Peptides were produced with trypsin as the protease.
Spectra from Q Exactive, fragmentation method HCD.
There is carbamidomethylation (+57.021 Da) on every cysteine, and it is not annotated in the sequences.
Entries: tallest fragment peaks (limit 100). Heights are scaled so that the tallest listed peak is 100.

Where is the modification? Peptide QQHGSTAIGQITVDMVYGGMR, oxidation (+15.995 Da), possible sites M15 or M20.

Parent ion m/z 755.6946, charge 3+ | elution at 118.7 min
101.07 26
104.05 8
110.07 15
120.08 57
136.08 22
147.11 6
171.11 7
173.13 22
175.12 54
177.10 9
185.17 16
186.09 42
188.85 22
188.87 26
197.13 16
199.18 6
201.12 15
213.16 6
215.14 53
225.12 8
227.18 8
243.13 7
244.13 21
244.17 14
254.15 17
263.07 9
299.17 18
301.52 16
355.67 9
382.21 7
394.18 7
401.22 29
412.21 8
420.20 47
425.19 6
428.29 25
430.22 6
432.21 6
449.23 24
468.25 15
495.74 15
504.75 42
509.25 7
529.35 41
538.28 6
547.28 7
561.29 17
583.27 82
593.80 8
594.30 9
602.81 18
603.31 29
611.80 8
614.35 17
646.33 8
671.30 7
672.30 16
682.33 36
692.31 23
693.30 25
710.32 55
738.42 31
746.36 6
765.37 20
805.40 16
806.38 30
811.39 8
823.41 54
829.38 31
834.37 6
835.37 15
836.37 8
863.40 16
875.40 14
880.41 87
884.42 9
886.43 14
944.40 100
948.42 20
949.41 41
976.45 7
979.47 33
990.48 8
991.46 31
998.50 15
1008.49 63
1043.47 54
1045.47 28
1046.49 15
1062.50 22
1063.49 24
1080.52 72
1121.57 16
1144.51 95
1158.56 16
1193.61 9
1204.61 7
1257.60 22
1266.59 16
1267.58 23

What is seen for y4 at 420.20, y5 at 583.27 and y6 at 682.33 fits M15 and does not fit M20. The peptide is QQHGSTAIGQITVDM(ox)VYGGMR, with the modification on M15.

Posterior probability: 99%
Identified fragments:
944.40: y8
1144.51: y10
583.27: y5
1080.52: y10-CH4SO
1008.49: b10
710.32: b7
1043.47: y9
175.12: y1
823.41: b8
215.14: internal IT
420.20: y4
504.75: b10^2+
186.09: internal GQ
682.33: y6
979.47: y9-CH4SO
829.38: y7
991.46: b10-NH3
806.38: b8-NH3
603.31: b12-NH3^2+
101.07: a1
693.30: b7-NH3
692.31: b7-H2O
136.08: imm Y
1257.60: y11
173.13: internal TV-CO
765.37: y7-CH4SO
299.17: internal IGQ
602.81: b12-H2O^2+
561.29: b11^2+
863.40: b9-NH3
805.40: b8-H2O
1121.57: b11
197.13: internal IT-H2O
201.12: internal TV
110.07: imm H
495.74: b10-H2O^2+
263.07: internal DM(ox)
355.67: b7^2+
104.05: imm M
990.48: b10-H2O
412.21: b8^2+
611.80: b12^2+
171.11: internal IG
394.18: b3
1204.61: b12-H2O
432.21: b9-NH3^2+